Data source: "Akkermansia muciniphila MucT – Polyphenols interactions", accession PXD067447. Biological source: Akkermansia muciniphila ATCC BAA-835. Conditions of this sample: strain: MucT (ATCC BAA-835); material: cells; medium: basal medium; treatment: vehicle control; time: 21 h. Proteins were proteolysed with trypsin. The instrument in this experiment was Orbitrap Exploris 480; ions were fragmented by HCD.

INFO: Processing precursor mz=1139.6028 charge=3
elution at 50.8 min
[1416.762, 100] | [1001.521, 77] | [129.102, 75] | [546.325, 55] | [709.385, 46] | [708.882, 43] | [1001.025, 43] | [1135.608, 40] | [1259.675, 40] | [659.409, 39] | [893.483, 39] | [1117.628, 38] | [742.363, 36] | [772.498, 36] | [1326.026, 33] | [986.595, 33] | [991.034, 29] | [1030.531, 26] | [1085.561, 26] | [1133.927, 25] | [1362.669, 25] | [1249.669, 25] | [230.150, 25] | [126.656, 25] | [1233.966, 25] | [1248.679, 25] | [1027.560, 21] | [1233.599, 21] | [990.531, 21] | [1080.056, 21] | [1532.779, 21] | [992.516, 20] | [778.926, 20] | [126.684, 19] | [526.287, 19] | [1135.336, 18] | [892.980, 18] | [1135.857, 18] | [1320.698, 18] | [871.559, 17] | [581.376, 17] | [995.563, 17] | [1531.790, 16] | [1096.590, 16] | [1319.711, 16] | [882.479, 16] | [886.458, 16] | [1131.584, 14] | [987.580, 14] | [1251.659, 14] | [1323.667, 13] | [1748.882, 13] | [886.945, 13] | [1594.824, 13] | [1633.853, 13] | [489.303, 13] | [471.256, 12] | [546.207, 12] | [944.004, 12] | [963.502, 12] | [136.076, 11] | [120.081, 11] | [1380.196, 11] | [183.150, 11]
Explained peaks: 489.303 is y4, 546.325 is y5, 659.409 is y6, 772.498 is y7, 871.559 is y8, 986.595 is y9, 1117.628 is y10, 1248.679 is y11, 1319.711 is y12, 1416.762 is y13, 708.882 is y13^2, 1531.790 is y14, 230.150 is b2, 471.256 is b5, 882.479 is b8, 995.563 is b9, 1259.675 is b11, 778.926 is b14^2, 892.980 is b16^2, 1001.025 is b18^2, 129.102 is y1-H2O, 992.516 is b18-NH3^2, 1133.927 is precursor-NH3^3, 526.287 is int PLSLD, 546.207 is int PAMMD, 136.076 is imm. Y, 709.385 is y13^2 13C, 1001.521 is b18^2 13C
Proposed peptide: KTPGSPWKITYPLSLDTDPAMMDVLLGTLQK
Assignment confidence: near certain
Modified residues: none
Monoisotopic mass: 3415.7771 Da
Share of listed intensity explained: 56%
Cleavages seen: 18 of 30
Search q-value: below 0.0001
From protein: DUF4340 domain-containing protein (Amuc_0006, B2UL64)
Observed mass: 3415.787 Da
Residues the ladder does not order: K1-T2, P3-S5, P6-K8, T10-Y11, P12-S14, L15-D16, T28-K31